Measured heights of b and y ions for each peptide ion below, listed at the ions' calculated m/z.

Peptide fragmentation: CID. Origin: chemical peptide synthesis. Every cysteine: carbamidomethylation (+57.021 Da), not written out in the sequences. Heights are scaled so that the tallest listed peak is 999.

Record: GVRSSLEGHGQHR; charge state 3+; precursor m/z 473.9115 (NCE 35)
{157.097, 20} [b_2]
{175.119, 240} [y_1]
{244.135, 20} [b_5++]
{249.133, 20} [y_4++]
{312.178, 100} [y_2]
{313.198, 40} [b_3]
{317.662, 330} [y_5++]
{346.173, 509} [y_6++]
{365.198, 20} [b_7++]
{393.709, 20} [b_8++]
{400.230, 20} [b_4]
{410.694, 120} [y_7++]
{440.236, 200} [y_3]
{462.238, 999} [b_9++]
{487.262, 50} [b_5]
{490.749, 90} [b_10++]
{497.258, 969} [y_4]
{510.752, 80} [y_9++]
{554.268, 210} [y_10++]
{600.346, 200} [b_6]
{623.308, 519} [b_12++]
{632.319, 90} [y_11++]
{634.317, 70} [y_5]
{691.338, 130} [y_6]
{729.389, 549} [b_7]
{786.410, 390} [b_8]
{820.381, 20} [y_7]
{923.469, 30} [b_9]
{1108.549, 30} [b_11]

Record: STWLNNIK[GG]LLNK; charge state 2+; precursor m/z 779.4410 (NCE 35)
{261.156, 250} [y_2]
{374.240, 290} [y_3]
{375.166, 270} [b_3]
{478.798, 10} [y_7++]
{487.324, 679} [y_4]
{488.250, 290} [b_4]
{535.819, 80} [y_8++]
{592.362, 100} [y_9++]
{602.293, 80} [b_5]
{649.367, 40} [b_10++]
{685.401, 989} [y_10++]
{706.388, 40} [b_11++]
{716.336, 260} [b_6]
{729.462, 929} [y_5]
{735.925, 80} [y_11++]
{829.420, 280} [b_7]
{842.546, 320} [y_6]
{956.589, 420} [y_7]
{1070.632, 999} [y_8]
{1071.558, 829} [b_8]
{1183.716, 390} [y_9]
{1184.642, 410} [b_9]
{1297.726, 270} [b_10]
{1369.795, 50} [y_10]
{1411.769, 100} [b_11]

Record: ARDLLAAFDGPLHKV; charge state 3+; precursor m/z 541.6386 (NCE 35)
{228.146, 20} [b_2]
{228.632, 50} [b_4++]
{246.181, 140} [y_2]
{285.174, 20} [b_5++]
{297.192, 90} [y_5++]
{320.692, 50} [b_6++]
{325.703, 729} [y_6++]
{343.172, 40} [b_3]
{356.211, 80} [b_7++]
{383.240, 250} [y_3]
{429.745, 60} [b_8++]
{456.257, 340} [b_4]
{487.259, 40} [b_9++]
{492.269, 240} [y_9++]
{496.324, 140} [y_4]
{515.769, 50} [b_10++]
{527.788, 120} [y_10++]
{564.296, 20} [b_11++]
{569.341, 250} [b_5]
{593.377, 190} [y_5]
{640.378, 599} [b_6]
{650.398, 480} [y_6]
{689.367, 500} [b_13++]
{698.385, 60} [y_13++]
{711.415, 999} [b_7]
{753.415, 240} [b_14++]
{765.425, 500} [y_7]
{858.483, 120} [b_8]
{912.494, 180} [y_8]
{973.510, 440} [b_9]
{983.531, 80} [y_9]
{1030.532, 70} [b_10]
{1054.568, 20} [y_10]
{1240.668, 30} [b_12]

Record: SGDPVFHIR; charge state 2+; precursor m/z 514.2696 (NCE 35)
{175.119, 20} [y_1]
{260.088, 60} [b_3]
{288.203, 60} [y_2]
{336.203, 10} [y_5++]
{357.140, 20} [b_4]
{384.729, 999} [y_6++]
{425.262, 150} [y_3]
{442.243, 110} [y_7++]
{456.209, 60} [b_5]
{470.754, 40} [y_8++]
{572.330, 390} [y_4]
{603.277, 60} [b_6]
{671.399, 80} [y_5]
{740.336, 40} [b_7]
{768.452, 230} [y_6]
{853.420, 40} [b_8]
{883.478, 10} [y_7]

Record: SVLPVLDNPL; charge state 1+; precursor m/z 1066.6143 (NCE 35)
{343.198, 50} [y_3]
{397.245, 20} [b_4]
{496.313, 50} [b_5]
{571.309, 130} [y_5]
{609.397, 100} [b_6]
{724.424, 120} [b_7]
{767.430, 999} [y_7]
{838.467, 480} [b_8]
{880.514, 400} [y_8]
{935.520, 60} [b_9]

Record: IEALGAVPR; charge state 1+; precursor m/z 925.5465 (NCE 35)
{272.172, 30} [y_2]
{314.171, 20} [b_3]
{371.240, 20} [y_3]
{442.277, 70} [y_4]
{484.277, 40} [b_5]
{499.299, 30} [y_5]
{555.314, 60} [b_6]
{612.383, 30} [y_6]
{654.382, 50} [b_7]
{683.420, 999} [y_7]

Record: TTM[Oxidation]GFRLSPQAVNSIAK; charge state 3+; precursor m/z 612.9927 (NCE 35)
{203.103, 30} [b_2]
{412.210, 20} [b_7++]
{455.726, 80} [b_8++]
{464.267, 450} [y_9++]
{504.253, 40} [b_9++]
{507.783, 20} [y_10++]
{532.309, 40} [y_5]
{554.228, 20} [b_5]
{564.325, 10} [y_11++]
{568.282, 80} [b_10++]
{603.800, 20} [b_11++]
{631.377, 80} [y_6]
{642.375, 60} [y_12++]
{653.335, 10} [b_12++]
{702.414, 130} [y_7]
{710.329, 30} [b_6]
{715.909, 40} [y_13++]
{744.420, 440} [y_14++]
{753.872, 10} [b_14++]
{810.414, 30} [b_15++]
{817.938, 999} [y_15++]
{823.413, 20} [b_7]
{830.473, 30} [y_8]
{845.933, 20} [b_16++]
{868.462, 20} [y_16++]
{910.445, 150} [b_8]
{927.526, 130} [y_9]

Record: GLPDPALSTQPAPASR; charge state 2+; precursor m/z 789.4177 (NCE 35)
{430.241, 90} [y_4]
{551.282, 20} [b_6]
{598.331, 629} [y_6]
{664.366, 80} [b_7]
{704.365, 999} [y_14++]
{726.389, 60} [y_7]
{751.398, 40} [b_8]
{760.907, 10} [y_15++]
{827.437, 80} [y_8]
{852.446, 20} [b_9]
{914.469, 170} [y_9]
{980.505, 100} [b_10]
{1027.553, 50} [y_10]
{1148.595, 60} [b_12]
{1195.643, 110} [y_12]
{1310.670, 20} [y_13]
{1407.723, 20} [y_14]

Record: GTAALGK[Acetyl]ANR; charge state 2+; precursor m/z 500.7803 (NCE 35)
{175.119, 30} [y_1]
{230.114, 20} [b_3]
{289.162, 150} [y_2]
{301.151, 120} [b_4]
{350.709, 20} [y_6++]
{360.199, 170} [y_3]
{386.227, 130} [y_7++]
{413.725, 10} [b_9++]
{414.235, 400} [b_5]
{421.746, 160} [y_8++]
{471.256, 50} [b_6]
{472.270, 10} [y_9++]
{530.305, 120} [y_4]
{587.326, 999} [y_5]
{641.362, 90} [b_7]
{700.410, 290} [y_6]
{712.399, 100} [b_8]
{771.447, 90} [y_7]
{826.442, 40} [b_9]
{842.484, 30} [y_8]

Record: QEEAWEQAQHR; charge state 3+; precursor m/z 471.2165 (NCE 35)
{156.593, 20} [y_2++]
{175.119, 80} [y_1]
{220.622, 20} [y_3++]
{256.140, 80} [y_4++]
{258.108, 70} [b_2]
{312.178, 180} [y_2]
{320.170, 260} [y_5++]
{384.691, 889} [y_6++]
{387.151, 60} [b_3]
{440.236, 320} [y_3]
{458.188, 50} [b_4]
{477.731, 350} [y_7++]
{511.274, 300} [y_4]
{513.249, 999} [y_8++]
{577.771, 699} [y_9++]
{619.265, 50} [b_10++]
{639.332, 240} [y_5]
{642.292, 70} [y_10++]
{644.267, 20} [b_5]
{768.375, 40} [y_6]
{773.310, 10} [b_6]
{954.454, 20} [y_7]

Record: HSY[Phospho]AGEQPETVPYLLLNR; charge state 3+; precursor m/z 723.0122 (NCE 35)
{289.162, 30} [y_2]
{363.118, 10} [b_6++]
{402.246, 90} [y_3]
{427.147, 30} [b_7++]
{444.769, 240} [y_7++]
{494.303, 30} [y_8++]
{515.330, 70} [y_4]
{539.165, 20} [b_4]
{540.195, 30} [b_9++]
{544.827, 20} [y_9++]
{590.719, 70} [b_10++]
{596.186, 20} [b_5]
{609.348, 40} [y_10++]
{628.414, 50} [y_5]
{640.253, 260} [b_11++]
{657.874, 310} [y_11++]
{688.780, 20} [b_12++]
{770.311, 20} [b_13++]
{791.477, 20} [y_6]
{826.853, 70} [b_14++]
{853.288, 270} [b_7]
{883.395, 110} [b_15++]
{888.530, 999} [y_7]
{939.937, 80} [b_16++]
{987.599, 60} [y_8]
{996.959, 20} [b_17++]
{1088.646, 40} [y_9]
{1180.431, 10} [b_10]
{1279.499, 80} [b_11]
{1314.742, 20} [y_11]